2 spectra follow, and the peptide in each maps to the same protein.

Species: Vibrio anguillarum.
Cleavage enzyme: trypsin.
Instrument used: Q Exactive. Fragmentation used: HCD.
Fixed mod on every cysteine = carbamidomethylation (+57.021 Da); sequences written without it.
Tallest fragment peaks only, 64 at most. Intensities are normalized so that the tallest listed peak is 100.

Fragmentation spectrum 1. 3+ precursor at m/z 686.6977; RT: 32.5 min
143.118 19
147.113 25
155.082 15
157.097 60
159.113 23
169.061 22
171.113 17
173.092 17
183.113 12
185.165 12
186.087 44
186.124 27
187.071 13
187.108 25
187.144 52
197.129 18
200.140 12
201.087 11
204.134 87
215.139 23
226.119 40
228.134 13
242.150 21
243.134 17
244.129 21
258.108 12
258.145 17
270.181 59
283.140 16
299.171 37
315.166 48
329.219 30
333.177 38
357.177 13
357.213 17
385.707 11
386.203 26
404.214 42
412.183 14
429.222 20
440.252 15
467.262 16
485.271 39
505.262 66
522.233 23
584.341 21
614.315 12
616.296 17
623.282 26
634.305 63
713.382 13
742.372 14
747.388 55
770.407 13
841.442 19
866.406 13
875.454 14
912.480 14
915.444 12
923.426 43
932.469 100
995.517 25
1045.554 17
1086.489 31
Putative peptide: VSGLQVEGAATIGQLETAEGK
ID confidence: high, 99%
Identified fragments: int GL-CO = 143.118 | y1 = 147.113 | int AT-H2O = 155.082 | a2 = 159.113 | int EG-H2O = 169.061 | int GL = 171.113 | int AT = 173.092 | int GQ = 186.087 | y2-H2O = 186.124 | int EG = 187.071 | b2 = 187.108 | int TI-CO = 187.144 | int TI-H2O = 197.129 | int QV-CO = 200.140 | int AE = 201.087 | y2 = 204.134 | int TI = 215.139 | b3-H2O = 226.119 | int QV = 228.134 | int LQ = 242.150 | int LE = 243.134 | b3 = 244.129 | int EGA = 258.108 | int SGL = 258.145 | int GLQ = 299.171 | y3-H2O = 315.166 | a4 = 329.219 | y3 = 333.177 | int QVE = 357.177 | b4 = 357.213 | y4-H2O = 386.203 | y4 = 404.214 | y8-H2O 2+ = 429.222 | b5-H2O = 467.262 | b5 = 485.271 | y5 = 505.262 | b6 = 584.341 | y6-H2O = 616.296 | y6 = 634.305 | b7 = 713.382 | y7 = 747.388 | b8 = 770.407 | b9 = 841.442 | y8 = 875.454 | b10 = 912.480 | y9-NH3 = 915.444 | y9 = 932.469 | b11-H2O = 995.517 | y10 = 1045.554

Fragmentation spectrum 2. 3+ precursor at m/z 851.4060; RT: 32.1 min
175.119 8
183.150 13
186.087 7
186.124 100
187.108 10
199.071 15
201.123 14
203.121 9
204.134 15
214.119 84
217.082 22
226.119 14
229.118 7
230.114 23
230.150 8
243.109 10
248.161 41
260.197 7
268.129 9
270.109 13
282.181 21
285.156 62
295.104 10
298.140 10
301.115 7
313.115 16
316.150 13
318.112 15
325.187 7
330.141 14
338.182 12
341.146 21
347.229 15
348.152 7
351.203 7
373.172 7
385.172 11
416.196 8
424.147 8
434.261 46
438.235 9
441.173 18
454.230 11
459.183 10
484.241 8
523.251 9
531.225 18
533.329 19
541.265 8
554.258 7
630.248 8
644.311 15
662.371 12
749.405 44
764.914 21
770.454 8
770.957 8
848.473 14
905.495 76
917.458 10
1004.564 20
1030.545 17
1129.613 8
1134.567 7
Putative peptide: NVAMDIGNGTNADSGMVGVSEVSVTK
ID confidence: high, 99%
Identified fragments: int NA = 186.087 | a2 = 186.124 | int VS = 187.108 | int VT = 201.123 | b2 = 214.119 | int DI = 229.118 | y2-H2O = 230.150 | y2 = 248.161 | b3-NH3 = 268.129 | b3 = 285.156 | int VSE-H2O = 298.140 | int NAD = 301.115 | int VSE = 316.150 | int AMD = 318.112 | int GNGT = 330.141 | y3 = 347.229 | int GVSE = 373.172 | b4 = 416.196 | y4 = 434.261 | b5 = 531.225 | y5 = 533.329 | b6 = 644.311 | y6 = 662.371 | y7 = 749.405 | y8 = 848.473 | y9 = 905.495 | y10 = 1004.564
Likely co-fragmented peptide: ESNQLVLDGENLELK [z=2] - b2 = 217.082 | y2 = 260.197 | b4 = 459.183 | y8 = 917.458 | y9 = 1030.545 | y10 = 1129.613

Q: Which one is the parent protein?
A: Type VI secretion system tube protein Hcp (DYL72_00965, A0A191W4A4).

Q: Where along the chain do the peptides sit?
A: VSGLQVEGAATIGQLETAEGK (8-28), NVAMDIGNGTNADSGMVGVSEVSVTK (45-70).

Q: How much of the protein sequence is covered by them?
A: 27%, that is 47 of 176 residues.